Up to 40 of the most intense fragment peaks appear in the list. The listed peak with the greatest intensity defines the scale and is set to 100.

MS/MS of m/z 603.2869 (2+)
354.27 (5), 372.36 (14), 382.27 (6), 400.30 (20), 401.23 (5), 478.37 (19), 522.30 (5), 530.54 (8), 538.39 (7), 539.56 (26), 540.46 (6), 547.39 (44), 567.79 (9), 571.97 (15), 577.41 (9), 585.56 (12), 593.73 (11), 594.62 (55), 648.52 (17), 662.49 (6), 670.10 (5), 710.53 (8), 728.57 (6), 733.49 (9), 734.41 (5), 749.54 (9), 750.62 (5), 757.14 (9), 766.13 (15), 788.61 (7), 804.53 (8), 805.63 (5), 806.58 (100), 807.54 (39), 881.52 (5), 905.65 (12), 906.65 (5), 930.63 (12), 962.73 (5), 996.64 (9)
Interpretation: AGN(deam)GVGTAVSDEK
Confidence in the match: strong
Chemical formula: C48H80N14O22; Calculated mass: 1204.5572 Da; Bond coverage: 9 of 12; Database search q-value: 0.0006; Protein: Plastid lipid-associated protein/fibrillin conserved domain-containing protein (SELMODRAFT_163532, D8QPE0); Taxon: Selaginella moellendorffii
Interpreted peaks:
372.36  a5
382.27  b5-H2O
400.30  b5
401.23  b5 isotope
478.37  y4
539.56  y11 2+
577.41  y5
594.62  p-H2O 2+
648.52  y6
710.53  b9-H2O
728.57  b9
749.54  y7
750.62  y7 isotope
788.61  y8-H2O
806.58  y8
807.54  y8 isotope
905.65  y9
906.65  y9 isotope
930.63  b11
962.73  y10

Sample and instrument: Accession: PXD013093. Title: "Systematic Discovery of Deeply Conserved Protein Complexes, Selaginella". Origin (species): Selaginella moellendorffii. Sample conditions: run type: fraction series; material: green tissue; extract: native protein extract, size exclusion chromatography; fraction: SEC fraction 26. The peptides result from digestion with trypsin. Instrument | Orbitrap Fusion Lumos. Fragment masses are of low resolution, good to about 0.5 m/z.